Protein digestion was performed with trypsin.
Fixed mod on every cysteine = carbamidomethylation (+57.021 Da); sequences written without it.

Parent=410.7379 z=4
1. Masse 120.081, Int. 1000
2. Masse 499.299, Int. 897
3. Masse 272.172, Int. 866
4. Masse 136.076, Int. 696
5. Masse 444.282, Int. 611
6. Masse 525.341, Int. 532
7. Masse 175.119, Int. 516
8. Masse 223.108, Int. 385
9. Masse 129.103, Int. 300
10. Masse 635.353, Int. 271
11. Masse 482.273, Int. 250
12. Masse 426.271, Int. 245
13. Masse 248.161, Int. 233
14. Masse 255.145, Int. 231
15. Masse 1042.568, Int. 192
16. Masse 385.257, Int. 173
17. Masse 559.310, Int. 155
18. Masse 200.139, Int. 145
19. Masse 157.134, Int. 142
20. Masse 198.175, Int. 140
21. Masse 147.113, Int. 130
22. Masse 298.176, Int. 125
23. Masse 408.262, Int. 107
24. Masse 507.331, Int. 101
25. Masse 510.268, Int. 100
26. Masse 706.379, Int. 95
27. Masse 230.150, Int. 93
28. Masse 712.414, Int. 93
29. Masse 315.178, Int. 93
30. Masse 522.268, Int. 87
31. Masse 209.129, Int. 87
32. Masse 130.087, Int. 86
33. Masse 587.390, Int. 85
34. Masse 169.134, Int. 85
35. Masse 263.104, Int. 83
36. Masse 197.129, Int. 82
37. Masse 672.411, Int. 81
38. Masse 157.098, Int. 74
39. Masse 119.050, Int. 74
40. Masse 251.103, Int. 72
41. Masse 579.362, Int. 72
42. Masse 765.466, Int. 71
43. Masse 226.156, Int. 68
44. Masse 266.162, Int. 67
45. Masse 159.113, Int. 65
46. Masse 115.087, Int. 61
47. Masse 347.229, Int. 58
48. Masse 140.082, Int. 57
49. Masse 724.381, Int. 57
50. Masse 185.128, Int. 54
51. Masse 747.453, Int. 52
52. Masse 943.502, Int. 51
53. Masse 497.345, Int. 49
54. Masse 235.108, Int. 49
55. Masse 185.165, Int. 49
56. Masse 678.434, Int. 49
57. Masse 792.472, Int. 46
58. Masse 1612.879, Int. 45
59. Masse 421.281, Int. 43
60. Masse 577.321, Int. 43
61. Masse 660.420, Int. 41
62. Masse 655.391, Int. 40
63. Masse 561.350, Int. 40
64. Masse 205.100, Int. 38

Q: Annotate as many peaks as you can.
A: imm. Y at 136.076; y1 at 175.119; y2-17 at 255.145; b2 at 266.162; y2 at 272.172; y3 at 385.257; y4-17 at 482.273; y4 at 499.299; b5-18 at 561.350; b5 at 579.362; y6 at 655.391; b6-18 at 660.420; b6 at 678.434; y7 at 712.414; b7-18 at 747.453; b7 at 765.466; b10 at 1042.568

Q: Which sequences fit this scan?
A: KHTVLVSYGGVNIPR (confident, 99%)

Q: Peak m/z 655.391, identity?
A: The ion observed at m/z 655.391 is y6. It represents the last 6 residues (GVNIPR), charge 1+.

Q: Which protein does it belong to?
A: Filamin (A0A5K4E8T7), residues 900 to 914; it is shared, with other genes numbering 4.